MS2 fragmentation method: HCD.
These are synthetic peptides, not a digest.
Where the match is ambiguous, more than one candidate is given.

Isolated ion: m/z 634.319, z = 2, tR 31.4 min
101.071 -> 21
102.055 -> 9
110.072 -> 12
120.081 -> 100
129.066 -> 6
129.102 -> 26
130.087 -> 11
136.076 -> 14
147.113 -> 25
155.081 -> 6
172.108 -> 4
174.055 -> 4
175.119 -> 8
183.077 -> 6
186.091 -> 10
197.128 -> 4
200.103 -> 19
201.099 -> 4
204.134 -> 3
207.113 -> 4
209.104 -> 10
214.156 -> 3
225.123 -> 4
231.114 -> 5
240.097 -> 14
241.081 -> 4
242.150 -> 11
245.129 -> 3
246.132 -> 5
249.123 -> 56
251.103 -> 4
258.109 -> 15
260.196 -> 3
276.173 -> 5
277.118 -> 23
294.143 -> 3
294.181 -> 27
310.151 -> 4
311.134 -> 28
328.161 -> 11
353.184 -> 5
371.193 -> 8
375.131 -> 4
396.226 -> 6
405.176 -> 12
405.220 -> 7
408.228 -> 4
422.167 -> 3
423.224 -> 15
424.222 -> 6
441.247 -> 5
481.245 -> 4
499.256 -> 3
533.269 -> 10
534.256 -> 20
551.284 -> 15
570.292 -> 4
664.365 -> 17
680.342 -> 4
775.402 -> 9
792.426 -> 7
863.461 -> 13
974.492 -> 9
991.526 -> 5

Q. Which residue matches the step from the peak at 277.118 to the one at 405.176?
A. A residue mass of 128.059, that of glutamine (Q), matches the observed gap of 128.058.

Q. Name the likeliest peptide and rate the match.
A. FEQAQIQEFK
Conf.: very strong
Could also be: nothing close

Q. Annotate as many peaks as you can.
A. 120.08 immonium F; 249.12 a2; 294.18 y2; 129.10 y1-18; 147.11 y1; 277.12 b2; 101.07 immonium Q; 534.26 y4-17; 200.10 internal QA; 664.37 y5; 551.28 y4; 423.22 y3; 258.11 internal EQ; 240.10 internal EQ-18; 863.46 y7; 405.18 b3; 130.09 y1-17; 328.16 internal QAQ; 242.15 internal QI; 533.27 y4-18; 775.40 y6-17; 974.49 y8-17; 102.06 immonium E; 371.19 internal IQE; 792.43 y6; 353.18 internal IQE-18; 276.17 y2-18; 991.53 y8; 441.25 internal QAQI; 172.11 internal QA-28; 214.16 internal QI-28

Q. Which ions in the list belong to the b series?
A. b2 and b3.

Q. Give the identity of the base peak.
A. Identity of m/z 120.081: immonium F - the immonium ion of phenylalanine.

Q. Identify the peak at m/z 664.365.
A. That's y5 at m/z 664.365, in other words the last 5 residues (IQEFK), charge 1+.